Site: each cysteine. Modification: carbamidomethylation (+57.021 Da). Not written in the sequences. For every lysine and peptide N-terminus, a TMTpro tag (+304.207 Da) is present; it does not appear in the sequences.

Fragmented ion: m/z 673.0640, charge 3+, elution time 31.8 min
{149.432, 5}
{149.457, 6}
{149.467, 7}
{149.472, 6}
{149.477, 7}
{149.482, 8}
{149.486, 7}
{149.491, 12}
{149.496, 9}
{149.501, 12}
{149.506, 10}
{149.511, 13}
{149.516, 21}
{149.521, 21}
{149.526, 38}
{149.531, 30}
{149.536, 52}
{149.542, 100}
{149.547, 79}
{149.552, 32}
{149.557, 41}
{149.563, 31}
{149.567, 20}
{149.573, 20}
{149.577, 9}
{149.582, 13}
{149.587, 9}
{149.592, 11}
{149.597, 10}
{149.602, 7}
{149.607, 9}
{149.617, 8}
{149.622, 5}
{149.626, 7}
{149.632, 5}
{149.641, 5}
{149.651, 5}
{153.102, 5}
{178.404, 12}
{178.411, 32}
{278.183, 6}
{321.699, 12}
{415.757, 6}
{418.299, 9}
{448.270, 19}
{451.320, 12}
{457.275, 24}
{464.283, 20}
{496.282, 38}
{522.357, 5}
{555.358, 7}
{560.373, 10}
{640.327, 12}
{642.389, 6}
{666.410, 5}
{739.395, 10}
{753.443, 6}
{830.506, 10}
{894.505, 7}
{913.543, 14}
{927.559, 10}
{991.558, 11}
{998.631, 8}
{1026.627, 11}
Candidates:
  IHSITGLPPAM(ox)QK (prob. 0.99)
PTMs: oxidation on M11; Calculated mass: 2016.1687 Da; Mass error: +0.7 ppm; Matched intensity: 22%; Cleavages seen: 7 of 12; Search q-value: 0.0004; Protein: Ubiquitin domain-containing protein UBFD1 (UBFD1, O14562); Protein positions: 114-126; Neutral mass: 2016.170 Da; Order not shown by the fragments: I4-G6, P9-Q12
Assigned peaks: 451.32 (y1) | 894.51 (y5) | 991.56 (y6) | 496.28 (y6++) | 418.30 (b1) | 555.36 (b2) | 278.18 (b2++) | 642.39 (b3) | 321.70 (b3++) | 913.54 (b6) | 457.28 (b6++) | 1026.63 (b7) | 830.51 (y5-CH4SO) | 927.56 (y6-CH4SO) | 464.28 (y6-CH4SO++) | 448.27 (b6-H2O++) | 998.63 (a7)

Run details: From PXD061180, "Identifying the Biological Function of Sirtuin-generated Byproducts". This sample is of Homo sapiens origin. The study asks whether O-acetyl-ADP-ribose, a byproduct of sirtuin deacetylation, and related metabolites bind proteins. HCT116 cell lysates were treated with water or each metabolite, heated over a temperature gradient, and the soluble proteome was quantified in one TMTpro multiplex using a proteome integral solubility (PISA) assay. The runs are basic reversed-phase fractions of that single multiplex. Conditions of this sample: strain: HCT116; material: cell lysate; extract: soluble fraction after 48-58 °C heat gradient; multiplexed treatments: water control, O-acetyl-ADP-ribose, ADP-ribose, nicotinamide, NAD, AMP (1 mM each). Peptides were generated by digestion with trypsin. For these measurements the instrument was Orbitrap Fusion Lumos and fragmentation was done by HCD.